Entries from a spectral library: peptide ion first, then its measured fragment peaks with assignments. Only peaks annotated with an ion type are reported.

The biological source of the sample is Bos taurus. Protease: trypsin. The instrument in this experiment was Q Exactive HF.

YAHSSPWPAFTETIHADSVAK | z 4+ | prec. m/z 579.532
[159.0917, 100] [imm. W]
[169.0971, 63] [int PA]
[187.1441, 23] [int TI-CO]
[200.1401, 10] [y2-H2O]
[201.1226, 10] [y2-NH3]
[215.1383, 11] [int TI]
[218.1504, 27] [y2]
[221.1281, 15] [int FT-CO]
[249.1236, 13] [int FT]
[284.1391, 32] [int PW]
[313.1400, 21] [b6-H2O++]
[316.1656, 23] [int PAF]
[322.1443, 11] [b6++]
[364.1896, 16] [y7++]
[372.1664, 20] [b3]
[404.2467, 15] [y4]
[415.1849, 21] [b7++]
[459.2004, 10] [b4]
[471.2569, 9] [y9++]
[496.2536, 42] [y14+++]
[519.2748, 14] [y5]
[528.2165, 37] [b5-H2O]
[535.7769, 10] [y10++]
[546.2295, 43] [b5]
[577.2889, 10] [y11-H2O++]
[586.2979, 40] [y11++]
[590.3141, 34] [y6]
[625.2754, 25] [b6-H2O]
[643.2816, 24] [b6]
[659.8342, 47] [y12++]
[660.3370, 48] [y12++ isotope]
[695.3578, 25] [y13++]
[727.3721, 68] [y7]
[734.8710, 14] [y14-H2O++]
[743.8799, 69] [y14++]
[801.3665, 21] [a7]
[811.3552, 12] [b7-H2O]
[829.3602, 41] [b7]
[840.4620, 25] [y8]
[941.4973, 29] [y9]
[1171.5862, 27] [y11]
[1318.6626, 9] [y12]
Confidence in the match: confident

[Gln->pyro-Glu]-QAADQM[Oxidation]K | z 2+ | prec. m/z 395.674
[84.0448, 18] [a1]
[84.0812, 74] [imm. K-NH3]
[88.0397, 21] [imm. D]
[101.0707, 8] [imm. Q]
[101.1074, 7] [imm. K]
[129.1022, 100] [y1-H2O]
[130.0867, 25] [y1-NH3]
[147.1128, 71] [y1]
[155.0815, 39] [a2]
[183.0762, 21] [b2]
[226.1173, 7] [a3]
[230.1483, 12] [y2-CH4SO]
[254.1126, 6] [b3]
[294.1470, 12] [y2]
[304.6390, 6] [y5++]
[405.1795, 14] [y3-NH3]
[537.2339, 21] [y4]
[608.2670, 9] [y5]
Confidence in the match: confident

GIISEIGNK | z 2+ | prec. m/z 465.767
[84.0811, 5] [imm. K-NH3]
[86.0968, 100] [imm. L/I]
[102.0549, 4] [imm. E]
[129.1025, 14] [y1-H2O]
[143.1178, 58] [a2]
[147.1125, 10] [y1]
[171.1126, 20] [b2]
[173.1276, 6] [int IS-CO]
[201.1234, 5] [int IS]
[217.0826, 4] [int SE]
[261.1562, 7] [y2]
[318.1770, 10] [y3]
[431.2622, 7] [y4]
[560.3010, 8] [y5]
[647.3356, 24] [y6]
[760.4158, 13] [y7]
Confidence in the match: confident

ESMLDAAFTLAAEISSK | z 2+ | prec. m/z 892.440
[129.1024, 23] [y1-H2O]
[147.1132, 23] [y1]
[199.0709, 32] [b2-H2O]
[217.0815, 26] [b2]
[229.1196, 13] [int LD]
[234.1446, 22] [y2]
[272.1254, 17] [int AAE]
[321.1746, 42] [y3]
[330.1109, 86] [b3-H2O]
[348.1205, 41] [b3]
[360.1574, 21] [int MLD]
[434.2597, 38] [y4]
[443.1954, 30] [b4-H2O]
[558.2203, 29] [b5-H2O]
[563.3026, 32] [y5]
[629.2571, 20] [b6-H2O]
[634.3369, 36] [y6]
[705.3719, 47] [y7]
[818.4632, 32] [y8]
[919.5118, 73] [y9]
[1066.5753, 100] [y10]
[1137.6053, 56] [y11]
[1208.6498, 39] [y12]
[1323.6764, 65] [y13]
[1436.7764, 14] [y14]
[1437.7704, 17] [y14 isotope]
Confidence in the match: confident

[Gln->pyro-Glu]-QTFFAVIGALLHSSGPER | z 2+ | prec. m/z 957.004
[171.1122, 3] [int AV]
[175.1196, 7] [y1]
[242.1499, 4] [int IGA]
[318.1818, 3] [int FAV]
[342.1448, 8] [b3-H2O]
[360.1557, 9] [b3]
[401.2101, 2] [y3]
[458.2352, 4] [y4]
[479.2295, 24] [a4]
[507.2243, 74] [b4]
[545.2700, 9] [y5]
[550.2632, 3] [a5]
[562.2994, 9] [y11++]
[578.2609, 100] [b5]
[618.8403, 14] [y12++]
[632.2974, 18] [y6]
[649.3361, 6] [a6]
[668.3718, 5] [y13++]
[668.8710, 5] [y13++ isotope]
[677.3295, 35] [b6]
[703.8985, 3] [y14++]
[704.3949, 5] [y14++ isotope]
[769.3582, 33] [y7]
[790.4117, 8] [b7]
[847.4299, 8] [b8]
[882.4446, 24] [y8]
[918.4677, 7] [b9]
[948.4857, 4] [parent-NH3++]
[995.5250, 20] [y9]
[1031.5417, 3] [b10]
[1066.5525, 12] [y10]
[1105.5669, 4] [y11-H2O]
[1106.5641, 4] [y11-NH3]
[1123.5867, 81] [y11]
[1236.6726, 62] [y12]
[1335.7305, 17] [y13]
[1406.7599, 9] [y14]
Confidence in the match: confident